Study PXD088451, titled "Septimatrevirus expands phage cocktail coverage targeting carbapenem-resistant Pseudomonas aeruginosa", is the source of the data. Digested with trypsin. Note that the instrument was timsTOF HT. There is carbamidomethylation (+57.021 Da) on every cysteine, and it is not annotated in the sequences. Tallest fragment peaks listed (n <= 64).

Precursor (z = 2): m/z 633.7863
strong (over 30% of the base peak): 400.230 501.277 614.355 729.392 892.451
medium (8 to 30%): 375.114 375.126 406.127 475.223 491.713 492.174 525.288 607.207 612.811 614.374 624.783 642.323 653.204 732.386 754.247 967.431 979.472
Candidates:
- DGDSYDLTPAGR [secure]
Monoisotopic mass: 1265.5524 Da; Intensity explained: 67%; Cleavages seen: 5 of 11; Observed mass: 1265.558 Da; Order not fixed by the main ion series: D1-S4, P9-R12
Assignments:
ion	m/z
b4	375.114
y4	400.230
y5	501.277
y6	614.355
prec-H2O(2+)	624.783
b6	653.204
y7	729.392
y8	892.451